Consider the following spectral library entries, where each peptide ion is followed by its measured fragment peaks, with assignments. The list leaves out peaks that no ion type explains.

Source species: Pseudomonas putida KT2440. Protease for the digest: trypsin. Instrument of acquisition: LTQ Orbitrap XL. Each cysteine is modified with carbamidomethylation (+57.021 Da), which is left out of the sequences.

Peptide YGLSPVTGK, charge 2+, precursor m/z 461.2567
- 72.082 : 9 = imm(V)
- 84.082 : 5 = imm(K-NH3)
- 86.097 : 100 = imm(L/I)
- 129.103 : 26 = y1-H2O+
- 130.086 : 5 = y1-NH3+
- 136.076 : 57 = imm(Y)
- 147.113 : 31 = y1+
- 173.128 : 5 = internal LS-CO
- 201.125 : 5 = internal LS
- 221.093 : 12 = b2+
- 258.145 : 11 = internal GLS
- 305.181 : 8 = y3+
- 501.305 : 11 = y5+
- 588.337 : 9 = y6+
- 758.439 : 12 = y8+
Chance of being right: 99%